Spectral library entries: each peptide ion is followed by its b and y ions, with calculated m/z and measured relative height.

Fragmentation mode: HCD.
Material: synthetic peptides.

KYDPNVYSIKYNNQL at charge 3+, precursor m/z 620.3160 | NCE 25
132.102	14	y1
260.160	4	y2
309.648	6	b5++
359.182	16	b6++
407.193	14	b3
440.714	8	b7++
484.230	10	b8++
504.245	4	b4
618.288	53	b5
621.330	100	y10++
651.310	2	y5
686.351	4	b11++
717.357	80	b6
743.372	16	b12++
779.405	8	y6
800.394	20	b13++
864.423	12	b14++
880.420	14	b7
892.489	4	y7
967.452	6	b8
979.521	10	y8
1080.536	10	b9
1142.584	4	y9

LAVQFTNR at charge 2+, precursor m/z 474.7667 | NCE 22
175.119	3	y1
185.128	73	b2
284.197	28	b3
289.162	6	y2
333.172	12	y5++
382.706	90	y6++
390.210	25	y3
412.255	13	b4
418.225	7	y7++
537.278	80	y4
559.324	5	b5
660.372	1	b6
665.337	100	y5
764.405	70	y6
835.442	26	y7

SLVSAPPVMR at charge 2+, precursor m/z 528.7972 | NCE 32
175.119	7	y1
201.123	65	b2
300.170	17	y5++
306.159	1	y2
335.689	2	y6++
387.224	3	b4
458.261	2	b5
502.281	9	y4
599.333	97	y5
670.370	25	y6
757.403	100	y7
856.471	40	y8

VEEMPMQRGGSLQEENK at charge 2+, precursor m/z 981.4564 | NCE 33
147.113	6	y1
229.118	67	b2
261.156	56	y2
358.161	100	b3
390.198	17	y3
501.231	6	b8++
519.241	17	y4
647.299	11	y5
737.359	44	y13++
802.880	61	y14++
867.401	28	y15++
931.922	11	y16++
961.458	6	y9
1001.454	11	b8
1115.497	6	b10
1245.618	11	y11
1315.613	11	b12
1443.672	17	b13
1473.711	33	y13
1572.714	11	b14
1701.757	11	b15

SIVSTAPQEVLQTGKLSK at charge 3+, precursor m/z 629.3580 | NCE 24
201.123	37	b2
234.145	1	y2
300.192	9	b3
387.224	2	b4
664.383	24	y12++
699.901	12	y13++
750.425	17	y14++
793.941	62	y15++
843.475	100	y16++
874.536	1	y8
1327.758	2	y12

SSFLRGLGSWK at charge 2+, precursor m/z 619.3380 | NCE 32
147.113	100	y1
175.071	12	b2
322.140	11	b3
333.192	41	y2
420.224	12	y3
435.224	4	b4
453.246	2	b9++
458.772	4	y8++
477.246	23	y4
532.306	35	y9++
546.285	2	b10++
575.822	21	y10++
590.330	4	y5
591.325	20	b5
647.351	19	y6
648.346	11	b6
761.430	22	b7
803.452	12	y7
818.452	29	b8
905.484	94	b9
916.536	13	y8
1091.563	58	b10
1150.637	2	y10

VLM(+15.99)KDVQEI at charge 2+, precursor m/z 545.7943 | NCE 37
132.102	100	y1
213.160	67	b2
360.195	36	b3
366.200	6	y6++
488.290	7	b4
603.317	69	b5
702.385	27	b6
731.393	39	y6
830.444	10	b7
878.429	24	y7
959.487	6	b8
991.513	4	y8

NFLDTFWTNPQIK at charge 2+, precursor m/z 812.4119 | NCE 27
147.113	16	y1
260.197	10	y2
262.119	100	b2
375.203	76	b3
388.255	3	y3
485.308	100	y4
490.230	20	b4
567.801	1	y9++
591.277	17	b5
599.351	37	y5
681.856	2	y11++
700.399	67	y6
738.346	11	b6
886.478	98	y7
924.425	6	b7
1025.473	4	b8
1033.547	52	y8
1134.594	43	y9
1139.516	3	b9
1249.621	86	y10
1362.705	47	y11

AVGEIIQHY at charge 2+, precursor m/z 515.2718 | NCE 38
171.113	44	b2
182.081	3	y1
228.134	12	b3
319.140	100	y2
357.177	5	b4
447.199	15	y3
560.283	19	y4
673.367	14	y5
802.409	4	y6
859.431	37	y7

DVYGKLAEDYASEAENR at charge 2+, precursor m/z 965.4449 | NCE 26
215.103	9	b2
289.162	9	y2
378.166	9	b3
435.187	9	b4
489.242	18	y4
563.282	9	b5
676.366	36	b6
705.316	18	y6
747.404	18	b7
748.355	18	y13++
776.353	18	y7
776.866	36	y14++
858.397	64	y15++
876.446	9	b8
907.931	18	y16++
939.417	36	y8
991.473	18	b9
1054.444	36	y9
1183.486	45	y10
1254.523	100	y11
1367.607	82	y12
1552.724	18	y14

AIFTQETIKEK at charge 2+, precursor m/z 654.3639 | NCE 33
147.113	47	y1
185.128	100	b2
276.155	31	y2
332.197	19	b3
404.250	83	y3
433.245	8	b4
438.245	8	y7++
488.769	34	y8++
517.334	33	y4
562.303	63	y9++
618.382	50	y5
618.845	7	y10++
747.425	67	y6
875.483	52	y7
976.531	97	y8
1123.599	88	y9
1161.615	3	b10
1236.683	2	y10

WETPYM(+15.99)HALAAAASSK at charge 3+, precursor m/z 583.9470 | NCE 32
147.113	20	y1
234.145	22	y2
303.166	2	y7++
316.129	50	b2
321.177	24	y3
392.214	15	y4
417.177	12	b3
463.251	15	y5
463.756	15	y10++
481.197	2	b7++
534.288	24	y6
537.274	14	y11++
605.325	39	y7
618.806	15	y12++
667.332	100	y13++
717.856	75	y14++
718.409	55	y8
782.377	10	y15++
789.446	33	y9
926.505	30	y10
1073.541	5	y11
1236.604	2	y12
1333.657	2	y13

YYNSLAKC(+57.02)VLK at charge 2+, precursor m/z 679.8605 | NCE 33
147.113	48	y1
260.197	26	y2
327.134	45	b2
359.265	5	y3
441.177	13	b3
459.776	16	y8++
516.797	34	y9++
519.296	36	y4
528.209	5	b4
598.329	53	y10++
647.391	31	y5
718.428	59	y6
831.512	45	y7
918.544	44	y8
1000.456	10	b8
1032.587	100	y9
1099.524	19	b9
1195.650	10	y10
1212.608	11	b10